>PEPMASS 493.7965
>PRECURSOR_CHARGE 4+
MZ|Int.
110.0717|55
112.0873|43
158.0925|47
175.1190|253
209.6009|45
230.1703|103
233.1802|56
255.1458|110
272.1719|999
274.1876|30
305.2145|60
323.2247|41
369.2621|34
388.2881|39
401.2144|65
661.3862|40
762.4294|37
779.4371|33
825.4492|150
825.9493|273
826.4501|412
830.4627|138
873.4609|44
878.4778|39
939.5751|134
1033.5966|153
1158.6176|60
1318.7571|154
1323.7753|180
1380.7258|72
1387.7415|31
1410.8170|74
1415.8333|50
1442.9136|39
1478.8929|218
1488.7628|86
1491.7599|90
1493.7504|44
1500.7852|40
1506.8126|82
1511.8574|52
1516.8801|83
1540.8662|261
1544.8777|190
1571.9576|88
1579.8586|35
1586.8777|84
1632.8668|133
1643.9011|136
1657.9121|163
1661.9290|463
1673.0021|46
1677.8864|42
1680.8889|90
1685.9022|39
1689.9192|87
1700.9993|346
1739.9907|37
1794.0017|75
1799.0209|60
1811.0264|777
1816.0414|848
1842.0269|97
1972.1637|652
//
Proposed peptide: (+304.21)-K(+304.21)SDAK(+304.21)EEPR [very strong, 99%]
Chemical formula: C67[13C]21H149N17[15N]6O26
Calculated monoisotopic mass: 1971.1571 Da
Order taken from the database: S2-D3, A4-K5
Fragment annotation: 175.1190 (y1); 272.1719 (y2); 401.2144 (y3); 1033.5966 (y6); 369.2621 (b1^2); 939.5751 (b3); 1442.9136 (b5); 1571.9576 (b6); 1700.9993 (b7); 158.0925 (y1-NH3); 255.1458 (y2-NH3); 1673.0021 (a7); 1972.1637 (prec); 762.4294 (int. AK(+304.21)EE); 112.0873 (imm R-NH3); 305.2145 (whole tag)

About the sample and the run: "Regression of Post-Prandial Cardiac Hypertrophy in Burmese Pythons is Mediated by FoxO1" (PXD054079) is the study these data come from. This one is from Python bivittatus. Sample details: material: heart ventricle tissue; mixed: pooled feeding timepoints (TMT multiplex). Digestion: trypsin. The instrument used was Q Exactive HF-X. The peak lists were processed by MaxQuant, which moves fragments of known charge to their 1+ m/z.